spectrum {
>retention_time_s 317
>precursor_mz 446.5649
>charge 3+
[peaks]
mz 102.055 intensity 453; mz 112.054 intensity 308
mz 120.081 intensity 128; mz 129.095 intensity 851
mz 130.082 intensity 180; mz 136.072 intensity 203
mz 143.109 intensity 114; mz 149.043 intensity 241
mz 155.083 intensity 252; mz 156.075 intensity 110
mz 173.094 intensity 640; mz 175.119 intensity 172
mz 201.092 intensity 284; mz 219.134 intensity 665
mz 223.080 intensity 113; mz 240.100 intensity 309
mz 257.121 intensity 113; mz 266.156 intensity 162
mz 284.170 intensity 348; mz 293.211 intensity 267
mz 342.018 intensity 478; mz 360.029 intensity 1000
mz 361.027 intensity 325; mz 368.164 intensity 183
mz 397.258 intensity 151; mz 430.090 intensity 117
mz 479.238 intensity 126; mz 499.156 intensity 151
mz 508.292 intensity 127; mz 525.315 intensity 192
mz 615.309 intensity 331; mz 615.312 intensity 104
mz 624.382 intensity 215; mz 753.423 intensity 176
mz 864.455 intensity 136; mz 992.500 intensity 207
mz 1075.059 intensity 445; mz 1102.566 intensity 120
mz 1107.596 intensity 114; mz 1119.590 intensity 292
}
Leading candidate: AEQQQEVQIHK - secure, 99%
Chemical formula: C56H92N18O20
Calculated monoisotopic mass: 1336.6735 Da
Share of listed intensity explained: 25%
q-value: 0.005
Neutral mass: 1336.673 Da
Stretches of unproven order: A1-Q5, H10-K11
Ion assignments:
102.055 Imm-E
173.094 a2+
284.170 y2+
397.258 y3+
508.292 y4-NH3+
525.315 y4+
624.382 y5+
753.423 y6+
864.455 y7-NH3+
1119.590 y9-H2O+

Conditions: Protein digestion was performed with trypsin.